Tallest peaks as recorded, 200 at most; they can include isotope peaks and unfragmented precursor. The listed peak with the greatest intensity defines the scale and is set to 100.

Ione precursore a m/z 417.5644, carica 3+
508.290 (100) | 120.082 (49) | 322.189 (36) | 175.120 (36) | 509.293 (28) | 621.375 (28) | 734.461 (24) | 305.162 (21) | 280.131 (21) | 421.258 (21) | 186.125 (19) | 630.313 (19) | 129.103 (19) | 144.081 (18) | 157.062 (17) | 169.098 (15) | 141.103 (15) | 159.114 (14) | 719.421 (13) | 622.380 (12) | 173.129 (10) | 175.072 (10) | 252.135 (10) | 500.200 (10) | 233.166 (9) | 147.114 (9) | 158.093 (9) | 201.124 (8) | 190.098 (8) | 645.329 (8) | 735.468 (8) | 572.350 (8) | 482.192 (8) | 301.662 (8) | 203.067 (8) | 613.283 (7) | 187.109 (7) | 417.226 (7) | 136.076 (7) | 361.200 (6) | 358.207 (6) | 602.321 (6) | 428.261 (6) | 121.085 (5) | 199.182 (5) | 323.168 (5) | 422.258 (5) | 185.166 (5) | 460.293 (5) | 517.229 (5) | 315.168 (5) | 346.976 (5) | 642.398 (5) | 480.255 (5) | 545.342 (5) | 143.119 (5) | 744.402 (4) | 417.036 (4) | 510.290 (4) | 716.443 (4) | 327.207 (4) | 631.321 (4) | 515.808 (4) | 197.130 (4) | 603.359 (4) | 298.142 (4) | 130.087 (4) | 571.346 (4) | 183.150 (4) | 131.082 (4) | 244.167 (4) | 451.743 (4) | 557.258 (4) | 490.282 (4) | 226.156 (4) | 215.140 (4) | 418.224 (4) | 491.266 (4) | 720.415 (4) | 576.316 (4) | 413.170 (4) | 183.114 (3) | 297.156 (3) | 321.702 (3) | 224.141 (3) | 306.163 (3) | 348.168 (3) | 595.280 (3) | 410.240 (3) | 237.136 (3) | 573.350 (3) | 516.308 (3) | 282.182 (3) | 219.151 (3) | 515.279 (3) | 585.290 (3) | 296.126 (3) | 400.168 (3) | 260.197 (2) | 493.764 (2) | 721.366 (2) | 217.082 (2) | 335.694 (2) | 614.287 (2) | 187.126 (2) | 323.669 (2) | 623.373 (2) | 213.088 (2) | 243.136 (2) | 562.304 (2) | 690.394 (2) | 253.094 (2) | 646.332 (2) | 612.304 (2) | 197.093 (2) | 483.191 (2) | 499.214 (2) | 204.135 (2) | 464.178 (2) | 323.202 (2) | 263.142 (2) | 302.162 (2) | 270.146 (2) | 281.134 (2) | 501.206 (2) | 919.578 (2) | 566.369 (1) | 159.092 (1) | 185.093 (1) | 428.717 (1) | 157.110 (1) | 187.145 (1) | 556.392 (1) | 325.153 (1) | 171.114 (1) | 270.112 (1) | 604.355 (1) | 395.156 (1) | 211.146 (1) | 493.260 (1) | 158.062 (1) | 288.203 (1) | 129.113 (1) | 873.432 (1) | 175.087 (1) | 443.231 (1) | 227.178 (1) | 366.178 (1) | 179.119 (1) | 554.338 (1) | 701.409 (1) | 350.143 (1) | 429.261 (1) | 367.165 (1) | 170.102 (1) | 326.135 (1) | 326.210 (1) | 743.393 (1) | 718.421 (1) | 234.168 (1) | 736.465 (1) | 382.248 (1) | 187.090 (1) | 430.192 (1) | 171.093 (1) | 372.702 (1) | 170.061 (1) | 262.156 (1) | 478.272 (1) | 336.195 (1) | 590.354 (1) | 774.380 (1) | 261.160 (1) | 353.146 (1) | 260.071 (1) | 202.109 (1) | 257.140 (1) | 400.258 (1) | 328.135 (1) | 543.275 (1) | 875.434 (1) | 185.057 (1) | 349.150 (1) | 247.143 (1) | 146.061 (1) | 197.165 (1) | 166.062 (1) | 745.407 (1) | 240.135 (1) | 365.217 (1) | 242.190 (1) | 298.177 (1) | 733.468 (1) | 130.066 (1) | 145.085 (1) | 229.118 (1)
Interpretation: SDEK(cam)LLSVFR
Est. probability: 85%
Elemental formula: C55H91N15O18
Calculated mass: 1249.6667 Da
Precursor mass error: +3.8 ppm
Backbone bonds with an ion: 8 of 9
Observed mass: 1249.671 Da
Fragment ions:
| m/z | ion |
|---|---|
| 120.082 | immonium F |
| 121.085 | immonium F 13C |
| 129.113 | immonium R |
| 157.110 | y1-H2O |
| 158.093 | y1-NH3 |
| 159.114 | int. SV-CO |
| 169.098 | int. SV-H2O |
| 170.102 | int. SV-H2O 13C |
| 173.129 | int. LS-CO |
| 175.072 | a2 |
| 175.120 | y1 |
| 183.114 | int. LS-H2O |
| 185.057 | b2-H2O |
| 187.109 | int. SV |
| 199.182 | int. LL-CO |
| 201.124 | int. LS |
| 203.067 | b2 |
| 219.151 | int. VF-CO |
| 227.178 | int. LL |
| 247.143 | int. VF |
| 297.156 | int. EK(cam)-H2O |
| 305.162 | y2-NH3 |
| 306.163 | y2-NH3 13C |
| 315.168 | int. EK(cam) |
| 322.189 | y2 |
| 421.258 | y3 |
| 422.258 | y3 13C |
| 460.293 | y7^2 |
| 490.282 | y4-H2O |
| 491.266 | y4-NH3 |
| 499.214 | b4-H2O |
| 500.200 | b4-NH3 |
| 501.206 | b4-NH3 13C |
| 508.290 | y4 |
| 509.293 | y4 13C |
| 515.808 | y8-H2O^2 |
| 516.308 | y8-H2O^2 13C |
| 517.229 | b4 |
| 602.321 | a5 |
| 603.359 | y5-H2O |
| 604.355 | y5-NH3 |
| 612.304 | b5-H2O |
| 613.283 | b5-NH3 |
| 614.287 | b5-NH3 13C |
| 621.375 | y5 |
| 622.380 | y5 13C |
| 630.313 | b5 |
| 631.321 | b5 13C |
| 716.443 | y6-H2O |
| 734.461 | y6 |
| 735.468 | y6 13C |
| 736.465 | y6 13C2 |
| 743.393 | b6 |
| 919.578 | y7 |

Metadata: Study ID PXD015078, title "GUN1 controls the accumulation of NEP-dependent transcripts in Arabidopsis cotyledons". The sample was taken from Arabidopsis thaliana. Digestion: trypsin. Instrument used: Q Exactive.